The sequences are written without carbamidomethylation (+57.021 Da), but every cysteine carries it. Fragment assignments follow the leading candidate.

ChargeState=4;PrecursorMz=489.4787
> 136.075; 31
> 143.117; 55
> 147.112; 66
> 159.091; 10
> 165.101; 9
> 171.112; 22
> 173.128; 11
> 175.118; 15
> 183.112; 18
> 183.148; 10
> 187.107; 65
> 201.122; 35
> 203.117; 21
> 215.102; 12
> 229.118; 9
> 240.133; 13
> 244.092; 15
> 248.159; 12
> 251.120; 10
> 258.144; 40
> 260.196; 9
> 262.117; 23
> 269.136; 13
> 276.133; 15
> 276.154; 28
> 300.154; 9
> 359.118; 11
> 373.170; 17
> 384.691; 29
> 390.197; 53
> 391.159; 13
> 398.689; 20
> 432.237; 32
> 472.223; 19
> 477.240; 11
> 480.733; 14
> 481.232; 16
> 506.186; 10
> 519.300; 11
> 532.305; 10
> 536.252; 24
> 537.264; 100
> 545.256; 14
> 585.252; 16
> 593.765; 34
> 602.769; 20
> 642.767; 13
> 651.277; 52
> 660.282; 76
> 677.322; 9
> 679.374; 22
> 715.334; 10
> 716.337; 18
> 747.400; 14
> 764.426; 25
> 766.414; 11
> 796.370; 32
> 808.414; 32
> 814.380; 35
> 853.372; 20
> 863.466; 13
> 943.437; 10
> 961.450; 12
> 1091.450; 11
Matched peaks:
147.112,y1
276.154,y2
390.197,y3
537.264,y4
269.136,y4^2
229.118,b2
677.322,b5
814.380,b6
961.450,b7
481.232,b7^2
545.256,b8^2
602.769,b9^2
660.282,b10^2
258.144,y2-H2O
373.170,y3-NH3
796.370,b6-H2O
398.689,b6-H2O^2
943.437,b7-H2O
472.223,b7-H2O^2
536.252,b8-H2O^2
593.765,b9-H2O^2
651.277,b10-H2O^2
201.122,a2
187.107,internal DV-CO
215.102,internal DV
244.092,internal QD
262.117,internal FN
276.133,internal FQ
359.118,internal QDD
391.159,internal FQD
506.186,internal FQDD
136.075,immonium Y
Best match: EVYREHFQDDVFNEK
Confidence: 99%
Molecular formula: C87H123N23O29
Share of listed intensity explained: 64%
Backbone bonds with an ion: 11 of 14
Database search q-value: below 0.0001
Protein: Nicotinamide phosphoribosyltransferase (NAMPT, A0A671Z1Z0)
Order not fixed by the main ion series: E1-V2, Y3-E5

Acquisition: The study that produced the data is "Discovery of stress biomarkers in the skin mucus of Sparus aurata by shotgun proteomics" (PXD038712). The sample was obtained from Sparus aurata. The sample: material: skin mucus; treatment: hypoxia. Digestion was done with trypsin. What were the spectra measured on? Q Exactive.